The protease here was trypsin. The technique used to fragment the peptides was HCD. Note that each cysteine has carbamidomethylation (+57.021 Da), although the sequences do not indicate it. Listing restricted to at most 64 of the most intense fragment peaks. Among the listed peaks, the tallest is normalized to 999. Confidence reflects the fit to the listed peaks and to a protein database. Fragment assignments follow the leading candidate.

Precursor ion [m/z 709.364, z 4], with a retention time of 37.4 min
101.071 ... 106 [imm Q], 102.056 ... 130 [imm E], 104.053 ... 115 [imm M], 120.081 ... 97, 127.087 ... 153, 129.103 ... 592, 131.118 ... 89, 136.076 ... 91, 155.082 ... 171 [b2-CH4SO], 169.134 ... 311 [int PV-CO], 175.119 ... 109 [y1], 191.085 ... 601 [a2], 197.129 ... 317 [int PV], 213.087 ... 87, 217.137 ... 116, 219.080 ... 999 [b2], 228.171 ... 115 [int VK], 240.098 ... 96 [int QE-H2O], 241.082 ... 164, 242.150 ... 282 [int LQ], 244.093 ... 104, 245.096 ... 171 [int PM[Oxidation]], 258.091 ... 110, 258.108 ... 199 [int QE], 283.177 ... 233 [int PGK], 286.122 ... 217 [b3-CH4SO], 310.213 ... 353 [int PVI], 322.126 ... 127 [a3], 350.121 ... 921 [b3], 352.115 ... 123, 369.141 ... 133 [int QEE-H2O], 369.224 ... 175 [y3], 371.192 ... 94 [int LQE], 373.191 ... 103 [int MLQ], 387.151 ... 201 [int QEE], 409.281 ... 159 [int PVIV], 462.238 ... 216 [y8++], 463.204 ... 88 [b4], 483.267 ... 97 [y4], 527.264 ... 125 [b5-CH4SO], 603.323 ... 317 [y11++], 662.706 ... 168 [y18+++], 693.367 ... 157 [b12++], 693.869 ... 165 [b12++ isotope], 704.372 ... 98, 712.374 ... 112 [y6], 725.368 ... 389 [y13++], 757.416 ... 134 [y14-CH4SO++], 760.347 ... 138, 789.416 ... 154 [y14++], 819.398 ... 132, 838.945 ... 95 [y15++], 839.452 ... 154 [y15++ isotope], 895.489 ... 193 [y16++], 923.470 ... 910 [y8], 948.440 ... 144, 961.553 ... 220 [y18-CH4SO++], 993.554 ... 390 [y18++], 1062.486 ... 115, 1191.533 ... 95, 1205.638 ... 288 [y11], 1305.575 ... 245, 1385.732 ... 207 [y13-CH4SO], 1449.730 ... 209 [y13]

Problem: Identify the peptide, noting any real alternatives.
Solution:
1) M[Oxidation]AMLQEEPVIVKPM[Oxidation]PGKPNTQNPPR 95%

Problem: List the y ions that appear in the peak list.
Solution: y1, y3, y4, y6, y8, y11, y13, y14, y15, y16 and y18.